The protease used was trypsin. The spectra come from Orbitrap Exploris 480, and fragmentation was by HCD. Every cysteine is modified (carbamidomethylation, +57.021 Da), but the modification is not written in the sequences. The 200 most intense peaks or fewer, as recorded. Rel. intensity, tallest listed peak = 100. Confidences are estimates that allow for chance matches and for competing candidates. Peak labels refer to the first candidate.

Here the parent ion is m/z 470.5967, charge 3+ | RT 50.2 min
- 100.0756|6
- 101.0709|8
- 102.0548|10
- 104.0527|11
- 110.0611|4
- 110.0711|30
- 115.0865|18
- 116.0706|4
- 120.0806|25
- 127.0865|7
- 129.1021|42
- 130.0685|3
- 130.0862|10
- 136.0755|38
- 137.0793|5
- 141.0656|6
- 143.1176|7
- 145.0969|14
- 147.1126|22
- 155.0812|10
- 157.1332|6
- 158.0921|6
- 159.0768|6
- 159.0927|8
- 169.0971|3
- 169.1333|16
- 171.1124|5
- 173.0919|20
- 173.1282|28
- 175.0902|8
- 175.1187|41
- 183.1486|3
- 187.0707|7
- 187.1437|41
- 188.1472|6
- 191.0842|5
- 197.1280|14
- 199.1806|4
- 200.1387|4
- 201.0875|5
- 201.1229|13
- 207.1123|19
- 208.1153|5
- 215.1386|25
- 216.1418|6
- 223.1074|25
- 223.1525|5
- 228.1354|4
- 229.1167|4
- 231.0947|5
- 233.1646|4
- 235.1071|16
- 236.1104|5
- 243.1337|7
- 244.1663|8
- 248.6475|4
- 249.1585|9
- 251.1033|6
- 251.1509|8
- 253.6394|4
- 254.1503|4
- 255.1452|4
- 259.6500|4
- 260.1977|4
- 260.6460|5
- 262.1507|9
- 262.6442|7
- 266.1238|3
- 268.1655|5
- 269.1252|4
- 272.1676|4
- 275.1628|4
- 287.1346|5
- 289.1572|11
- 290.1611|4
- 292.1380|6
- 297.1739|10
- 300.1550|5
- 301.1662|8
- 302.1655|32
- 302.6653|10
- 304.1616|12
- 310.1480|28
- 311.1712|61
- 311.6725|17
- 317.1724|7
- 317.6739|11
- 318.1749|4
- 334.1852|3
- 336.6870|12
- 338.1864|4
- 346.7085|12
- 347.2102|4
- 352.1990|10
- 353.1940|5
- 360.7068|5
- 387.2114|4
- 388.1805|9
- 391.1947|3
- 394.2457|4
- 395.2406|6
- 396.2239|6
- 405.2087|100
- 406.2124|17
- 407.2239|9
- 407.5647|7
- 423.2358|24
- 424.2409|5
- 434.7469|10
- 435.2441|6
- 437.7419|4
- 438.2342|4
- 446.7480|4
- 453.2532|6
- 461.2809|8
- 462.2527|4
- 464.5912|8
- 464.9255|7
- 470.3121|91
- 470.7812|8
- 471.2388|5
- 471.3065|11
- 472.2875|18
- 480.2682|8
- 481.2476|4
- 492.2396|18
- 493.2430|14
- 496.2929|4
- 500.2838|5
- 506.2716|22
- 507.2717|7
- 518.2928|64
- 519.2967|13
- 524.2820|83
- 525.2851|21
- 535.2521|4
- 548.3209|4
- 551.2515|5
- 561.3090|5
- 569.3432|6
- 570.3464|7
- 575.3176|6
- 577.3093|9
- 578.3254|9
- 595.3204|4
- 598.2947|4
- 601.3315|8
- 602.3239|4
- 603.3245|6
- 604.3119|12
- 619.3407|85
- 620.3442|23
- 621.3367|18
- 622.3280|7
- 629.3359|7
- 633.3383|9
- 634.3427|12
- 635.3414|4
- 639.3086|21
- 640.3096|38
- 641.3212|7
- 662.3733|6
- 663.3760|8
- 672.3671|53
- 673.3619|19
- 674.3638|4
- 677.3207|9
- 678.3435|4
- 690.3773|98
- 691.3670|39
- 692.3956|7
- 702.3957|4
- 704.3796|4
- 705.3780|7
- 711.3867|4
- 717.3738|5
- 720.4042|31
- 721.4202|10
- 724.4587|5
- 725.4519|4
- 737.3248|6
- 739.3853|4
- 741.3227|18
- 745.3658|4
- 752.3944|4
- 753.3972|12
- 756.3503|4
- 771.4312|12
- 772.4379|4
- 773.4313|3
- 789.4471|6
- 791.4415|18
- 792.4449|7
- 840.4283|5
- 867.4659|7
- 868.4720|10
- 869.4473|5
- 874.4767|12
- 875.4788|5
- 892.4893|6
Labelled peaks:
immonium E	102.05
immonium H	110.07
internal VA-CO	143.12
a2	145.10
b2-H2O	155.08
y1-NH3	158.09
internal PV-CO	169.13
internal VA	171.11
b2	173.09
y1	175.12
internal IT-CO	187.14
internal IT-CO M+1	188.15
internal PV	197.13
internal IT	215.14
internal IT M+1	216.14
internal HI	251.15
b5-H2O(2+)	253.64
y4(2+)	259.65
b5(2+)	262.64
internal PVA	268.17
y2-NH3	287.13
b3-H2O	292.14
y5-H2O(2+)	301.17
b6-H2O(2+)	302.17
b6-H2O(2+) M+1	302.67
y2	304.16
b3	310.15
b6(2+)	311.17
b6(2+) M+1	311.67
internal THI-H2O	334.19
y6-H2O(2+)	336.69
internal THI	352.20
b7(2+)	360.71
y3-NH3	388.18
a4	395.24
b8(2+)	396.22
y3	405.21
y3 M+1	406.21
b4	423.24
b4 M+1	424.24
y8-H2O(2+)	434.75
y8-H2O(2+) M+1	435.24
b9-H2O(2+)	437.74
b9(2+)	446.75
parent-H2O(3+)	464.59
parent-H2O(3+) M+1	464.93
y4-H2O	500.28
b5-H2O	506.27
b5-H2O M+1	507.27
y4	518.29
y4 M+1	519.30
b5	524.28
b5 M+1	525.29
y5-H2O	601.33
b6-H2O	603.32
y5	619.34
y5 M+1	620.34
b6	621.34
y6-H2O	672.37
y6	690.38
b7-H2O	702.40
b7	720.40
y7-H2O	771.43
y7-H2O M+1	772.44
b8-H2O	773.43
y7	789.45
b8	791.44
b8 M+1	792.44
b9-H2O	874.48
b9-H2O M+1	875.48
b9	892.49
Peptide call: ATHITPVATLTER
How sure: very high
Error: +0.6 ppm; Matched intensity: 53%; Backbone bonds with an ion: 11 of 12; Residues the ladder does not order: A1-T2
Likely also present: ADIFTESR, 2+, precursor 469.73. Ions: b2 187.07, y2 262.15, b3 300.16, y3 391.19, y4 492.24, y5 639.31, y6 752.39